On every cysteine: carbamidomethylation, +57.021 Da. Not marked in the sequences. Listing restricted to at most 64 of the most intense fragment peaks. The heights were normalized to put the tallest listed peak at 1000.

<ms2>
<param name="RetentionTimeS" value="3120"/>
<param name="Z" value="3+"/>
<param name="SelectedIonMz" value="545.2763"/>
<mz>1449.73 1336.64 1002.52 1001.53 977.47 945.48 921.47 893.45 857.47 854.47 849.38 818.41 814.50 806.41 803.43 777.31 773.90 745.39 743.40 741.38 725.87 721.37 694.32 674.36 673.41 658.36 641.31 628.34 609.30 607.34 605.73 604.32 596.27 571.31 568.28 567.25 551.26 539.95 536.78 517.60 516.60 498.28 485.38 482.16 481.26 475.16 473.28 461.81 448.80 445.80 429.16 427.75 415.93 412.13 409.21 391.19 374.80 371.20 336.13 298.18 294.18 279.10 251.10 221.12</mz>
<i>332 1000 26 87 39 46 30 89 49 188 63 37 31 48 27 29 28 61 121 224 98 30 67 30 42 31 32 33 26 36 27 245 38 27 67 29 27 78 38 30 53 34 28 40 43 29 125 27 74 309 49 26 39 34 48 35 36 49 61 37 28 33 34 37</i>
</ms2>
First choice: SPIGDYFLHMLNAR - secure
Chemical formula: C74H112N20O20S
Theoretical neutral mass: 1632.8082 Da
Precursor mass error: -0.7 ppm
Explained intensity: 49%
Backbone bonds with an ion: 8 of 13
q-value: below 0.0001
Protein match: Candidate beta-D-/alpha-L glycosyltransferase Glycosyltransferase family 2 (Fjoh_0318, A5FN69)
Ion assignments: [(473.28, "y4+"), (604.32, "y5+"), (741.38, "y6+"), (371.20, "y6++"), (854.47, "y7+"), (1001.53, "y8+"), (1336.64, "y11+"), (1449.73, "y12+"), (773.90, "y13++"), (298.18, "b3+"), (893.45, "b8+")]

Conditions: Sample organism: Flavobacterium johnsoniae. Enzyme used for proteolysis: trypsin. Acquisition was done on timsTOF Pro.